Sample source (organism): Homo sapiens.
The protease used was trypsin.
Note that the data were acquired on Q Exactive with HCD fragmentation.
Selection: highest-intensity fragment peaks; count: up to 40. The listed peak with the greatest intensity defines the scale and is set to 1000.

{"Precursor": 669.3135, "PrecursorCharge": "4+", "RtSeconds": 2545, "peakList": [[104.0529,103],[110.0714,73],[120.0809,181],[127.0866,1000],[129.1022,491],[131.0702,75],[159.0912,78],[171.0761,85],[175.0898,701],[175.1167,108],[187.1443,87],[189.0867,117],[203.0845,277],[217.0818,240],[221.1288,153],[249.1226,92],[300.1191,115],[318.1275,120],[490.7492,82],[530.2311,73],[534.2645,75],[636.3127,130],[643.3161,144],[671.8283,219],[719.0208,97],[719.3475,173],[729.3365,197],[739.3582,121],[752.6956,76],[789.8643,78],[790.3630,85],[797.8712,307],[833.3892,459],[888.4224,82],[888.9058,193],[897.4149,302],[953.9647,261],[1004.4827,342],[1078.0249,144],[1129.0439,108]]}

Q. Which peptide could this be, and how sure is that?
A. AMTDTFTLQAHDQFSPFSSSSGRR (confidence 0.99)

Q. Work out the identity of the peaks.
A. y1 (175.1167), y9(2+) (490.7492), y10(2+) (534.2645), y12(2+) (671.8283), y13(2+) (729.3365), y14(2+) (797.8712), y15(2+) (833.3892), y16(2+) (897.4149), y17(2+) (953.9647), y17(3+) (636.3127), y18(2+) (1004.4827), y19(2+) (1078.0249), y19(3+) (719.0208), y20(3+) (752.6956), b2 (203.0845), y7-NH3 (719.3475), y16-H2O(2+) (888.4224), y16-NH3(2+) (888.9058), a2 (175.0898), internal-TD-CO (189.0867), internal-TD (217.0818), internal-TF-CO (221.1288), internal-TF (249.1226), internal-TDT-H2O (300.1191), internal-TDT (318.1275), immonium M (104.0529), immonium H (110.0714), immonium F (120.0809)

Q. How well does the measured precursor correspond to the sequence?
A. Expected m/z 669.3133; deviation +0.3 ppm.